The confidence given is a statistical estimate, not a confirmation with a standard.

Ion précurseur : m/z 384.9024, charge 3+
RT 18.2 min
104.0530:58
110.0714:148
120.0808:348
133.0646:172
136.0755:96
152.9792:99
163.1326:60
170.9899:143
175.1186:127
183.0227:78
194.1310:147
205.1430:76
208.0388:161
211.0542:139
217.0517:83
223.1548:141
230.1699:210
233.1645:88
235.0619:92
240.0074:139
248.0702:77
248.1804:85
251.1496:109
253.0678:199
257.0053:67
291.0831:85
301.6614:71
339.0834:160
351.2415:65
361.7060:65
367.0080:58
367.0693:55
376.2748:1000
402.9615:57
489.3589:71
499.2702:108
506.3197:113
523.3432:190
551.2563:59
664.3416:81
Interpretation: HIIADGGIK(+229.16)
Probability: 0.40
Measured neutral mass: 1151.685 Da
Ions assigned: 376.2748 (y(1)) | 489.3589 (y(2)) | 251.1496 (b(2)) | 664.3416 (b(7)) | 223.1548 (a(2)) | 110.0714 (imm H) | 230.1699 (tag ion)

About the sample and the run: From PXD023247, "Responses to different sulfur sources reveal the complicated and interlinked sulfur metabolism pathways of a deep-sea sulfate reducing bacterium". Sample species: Oceanidesulfovibrio marinus. Sample details: run type: fraction series; strain: CS1; material: cells. The proteins were cleaved with trypsin. Fragmentation by HCD; spectra measured on Q Exactive Plus.